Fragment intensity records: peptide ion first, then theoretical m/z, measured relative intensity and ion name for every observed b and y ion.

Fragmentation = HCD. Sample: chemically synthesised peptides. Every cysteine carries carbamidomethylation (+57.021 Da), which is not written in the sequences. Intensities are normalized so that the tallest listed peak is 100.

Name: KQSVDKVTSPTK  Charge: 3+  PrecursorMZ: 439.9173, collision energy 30
147.113	23	y1
248.160	8	y2
316.684	6	y6^2
345.213	59	y3
380.732	14	y7^2
393.229	15	b7^2
432.245	36	y4
443.261	6	b4
487.269	5	b9^2
531.295	31	y10^2
533.293	100	y5
558.288	32	b5
586.320	26	b11^2
595.325	71	y11^2
632.361	45	y6
686.383	31	b6
875.483	9	y8

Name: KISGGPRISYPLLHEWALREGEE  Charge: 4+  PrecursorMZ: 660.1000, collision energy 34
148.060	14	y1
242.186	5	b2
463.167	2	y4
507.296	10	b14^3
530.301	13	b10^2
550.310	11	b15^3
578.827	14	b11^2
612.337	2	b16^3
619.268	13	y5
628.289	49	y10^2
635.369	29	b12^2
636.016	4	b17^3
684.831	9	y11^2
691.911	23	b13^2
732.352	19	y6
760.441	4	b14^2
770.394	5	y20^3
789.899	9	y13^2
799.405	100	y21^3
803.389	42	y7
837.099	69	y22^3
989.469	83	y8
1059.595	4	b10
1118.511	56	y9
1255.570	18	y10
1269.731	4	b12
1368.654	3	y11
1382.815	3	b13

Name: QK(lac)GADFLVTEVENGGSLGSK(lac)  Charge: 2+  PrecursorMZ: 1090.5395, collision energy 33
329.182	56	b2
386.203	15	b3
457.241	11	b4
572.267	8	b5
832.420	12	b7
909.449	8	b17^2
920.432	45	y9
1019.500	39	y10
1148.543	27	y11
1249.591	100	y12
1348.659	54	y13
1461.743	26	y14
1608.812	14	y15
1723.839	9	y16
1851.897	15	y18

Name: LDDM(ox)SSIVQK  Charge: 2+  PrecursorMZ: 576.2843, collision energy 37
147.113	55	y1
229.118	58	b2
275.171	74	y2
344.145	55	b3
374.240	100	y3
404.715	4	y7^2
462.229	1	y8^2
487.324	21	y4
491.181	9	b4
574.356	30	y5
578.213	2	b5
661.388	54	y6
665.245	6	b6
778.329	1	b7
808.423	10	y7
923.450	14	y8
1038.477	18	y9

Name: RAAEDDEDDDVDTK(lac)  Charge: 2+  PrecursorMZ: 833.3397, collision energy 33
299.183	16	b3
428.225	29	b4
543.252	100	b5
658.279	65	b6
902.349	61	b8
1017.376	20	b9
1132.402	85	b10
1231.471	19	b11
1346.498	100	b12

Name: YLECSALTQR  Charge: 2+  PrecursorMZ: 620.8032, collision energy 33
175.119	7	y1
277.155	27	b2
303.178	5	y2
404.225	20	y3
406.197	5	b3
418.208	4	y7^2
517.309	16	y4
566.228	1	b4
588.346	16	y5
675.378	37	y6
835.409	60	y7
964.452	100	y8
1077.536	14	y9

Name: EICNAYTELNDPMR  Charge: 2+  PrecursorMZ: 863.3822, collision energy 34
175.119	16	y1
243.134	5	b2
306.159	2	y2
403.165	5	b3
403.212	100	y3
518.239	4	y4
588.245	6	b5
632.282	10	y5
745.366	18	y6
798.861	3	y13^2
874.409	14	y7
975.456	47	y8
1138.520	47	y9
1209.557	19	y10
1323.600	20	y11
1483.630	8	y12

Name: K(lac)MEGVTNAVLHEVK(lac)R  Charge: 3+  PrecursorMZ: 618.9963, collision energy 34
175.119	86	y1
302.177	10	y4^2
332.164	34	b2
370.706	15	y5^2
375.235	21	y2
452.216	9	b8^2
461.206	20	b3
474.303	20	y3
476.782	8	y7^2
512.301	14	y8^2
518.228	11	b4
569.322	11	y9^2
603.346	43	y4
617.296	7	b5
619.846	47	y10^2
669.380	11	y11^2
697.891	36	y12^2
740.405	100	y5
762.412	55	y13^2
827.933	35	y14^2
853.489	87	y6
903.424	9	b8
952.557	61	y7
1023.595	25	y8
1137.637	21	y9
1238.685	22	y10

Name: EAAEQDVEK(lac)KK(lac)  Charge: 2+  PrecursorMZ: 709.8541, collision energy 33
201.087	89	b2
219.134	25	y1
272.124	22	b3
347.229	100	y2
388.232	2	y5^2
401.167	10	b4
509.774	3	y7^2
529.225	2	b5
547.345	60	y3
644.252	4	b6
676.388	50	y4
743.321	3	b7
775.456	31	y5
890.483	63	y6
1018.542	35	y7
1072.479	2	b9
1147.584	22	y8
1200.574	3	b10
1218.621	22	y9

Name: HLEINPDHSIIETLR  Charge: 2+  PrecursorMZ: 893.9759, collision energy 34
175.119	17	y1
251.150	100	b2
288.203	3	y2
380.193	39	b3
389.251	12	y3
484.780	4	y8^2
493.277	21	b4
518.293	7	y4
522.249	1	b9^2
590.820	10	y10^2
607.320	22	b5
631.377	9	y5
647.841	3	y11^2
704.373	3	b6
704.383	3	y12^2
744.461	8	y6
768.904	6	y13^2
819.400	7	b7
825.446	3	y14^2
831.493	18	y7
956.458	1	b8
968.552	79	y8
1043.490	2	b9
1083.579	9	y9
1156.575	2	b10
1180.632	89	y10
1294.675	42	y11
1398.701	2	b12
1407.759	28	y12
1536.802	37	y13
1649.886	8	y14